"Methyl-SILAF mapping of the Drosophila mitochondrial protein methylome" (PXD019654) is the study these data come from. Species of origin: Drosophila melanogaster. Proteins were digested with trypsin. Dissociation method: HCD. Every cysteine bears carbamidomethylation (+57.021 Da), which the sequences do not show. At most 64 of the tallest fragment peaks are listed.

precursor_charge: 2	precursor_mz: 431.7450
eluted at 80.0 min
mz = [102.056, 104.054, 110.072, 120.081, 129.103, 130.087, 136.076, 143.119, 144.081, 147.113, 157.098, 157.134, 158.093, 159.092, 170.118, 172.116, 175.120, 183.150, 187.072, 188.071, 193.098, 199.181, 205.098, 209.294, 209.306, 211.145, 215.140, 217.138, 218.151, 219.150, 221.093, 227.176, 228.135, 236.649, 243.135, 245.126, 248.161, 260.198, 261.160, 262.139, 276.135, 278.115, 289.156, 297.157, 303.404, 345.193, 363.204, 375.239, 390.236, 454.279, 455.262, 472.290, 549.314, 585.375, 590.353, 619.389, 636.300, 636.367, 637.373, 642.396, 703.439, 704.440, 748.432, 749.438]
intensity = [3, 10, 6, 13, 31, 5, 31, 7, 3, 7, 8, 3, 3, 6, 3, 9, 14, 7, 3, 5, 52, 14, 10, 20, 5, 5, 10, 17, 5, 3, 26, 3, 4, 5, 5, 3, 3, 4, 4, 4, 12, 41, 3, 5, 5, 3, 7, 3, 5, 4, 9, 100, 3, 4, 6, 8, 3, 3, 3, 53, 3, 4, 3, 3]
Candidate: GYGLPISR, secure
Modified residues: none
Molecular formula: C39H63N11O11
Calculated mass: 861.4709 Da
Precursor mass error: +5.3 ppm
Cleavages seen: 5 of 7
Observed mass: 861.475 Da
Specificity: one end was not made by the enzyme
Order taken from the database: G1-Y2, I6-S7
Assignments: y_1 = 175.12, y_3 = 375.24, y_4 = 472.29, y_4^2+ = 236.65, y_5 = 585.38, y_6 = 642.40, b_2 = 221.09, b_3 = 278.12, y_1-NH3 = 158.09, y_2-NH3 = 245.13, y_4-H2O = 454.28, y_4-NH3 = 455.26, y_4-NH3^2+ = 228.14, a_2 = 193.10, LP-CO internal = 183.15, LP internal = 211.15, imm(Y) = 136.08